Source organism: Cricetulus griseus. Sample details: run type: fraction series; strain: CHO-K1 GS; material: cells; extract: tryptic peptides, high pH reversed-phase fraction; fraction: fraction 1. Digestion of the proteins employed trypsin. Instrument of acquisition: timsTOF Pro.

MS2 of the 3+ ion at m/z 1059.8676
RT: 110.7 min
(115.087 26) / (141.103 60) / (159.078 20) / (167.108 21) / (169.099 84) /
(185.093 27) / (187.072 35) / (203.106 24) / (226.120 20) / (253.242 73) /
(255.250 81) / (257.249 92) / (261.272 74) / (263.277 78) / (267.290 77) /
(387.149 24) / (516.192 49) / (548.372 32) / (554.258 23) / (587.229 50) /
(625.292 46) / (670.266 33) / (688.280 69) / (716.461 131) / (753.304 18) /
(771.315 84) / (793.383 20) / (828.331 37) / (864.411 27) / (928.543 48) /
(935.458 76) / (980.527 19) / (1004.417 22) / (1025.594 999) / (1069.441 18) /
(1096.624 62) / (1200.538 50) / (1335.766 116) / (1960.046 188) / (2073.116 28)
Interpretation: (+42.01)-SEAGEATTGGTTLPQAAADAPAAAPPDPAPK(+304.21) - highly likely, 90%
Elemental formula: C130[13C]7H218N34[15N]2O50
Matched intensity: 70%
Backbone bonds with an ion: 13 of 30
Measured neutral mass: 3176.581 Da
Annotated peaks:
(115.087 26) n/a / (141.103 60) n/a / (159.078 20) TG internal / (167.108 21) n/a / (169.099 84) n/a /
(185.093 27) n/a / (187.072 35) GE internal / (203.106 24) n/a / (226.120 20) PQ internal / (253.242 73) n/a /
(255.250 81) n/a / (257.249 92) n/a / (261.272 74) n/a / (263.277 78) n/a / (267.290 77) n/a /
(387.149 24) b4+ / (516.192 49) b5+ / (548.372 32) y2+ / (554.258 23) PQAAAD internal / (587.229 50) b6+ /
(625.292 46) n/a / (670.266 33) b7-H2O+ / (688.280 69) b7+ / (716.461 131) y4+ / (753.304 18) n/a /
(771.315 84) b8-H2O+ / (793.383 20) n/a / (828.331 37) b9-H2O+ / (864.411 27) n/a / (928.543 48) y6+ /
(935.458 76) n/a / (980.527 19) y18++ / (1004.417 22) b11+ / (1025.594 999) y7+ / (1069.441 18) n/a /
(1096.624 62) y8+ / (1200.538 50) b13-H2O+ / (1335.766 116) y11+ / (1960.046 188) y18+ / (2073.116 28) y19+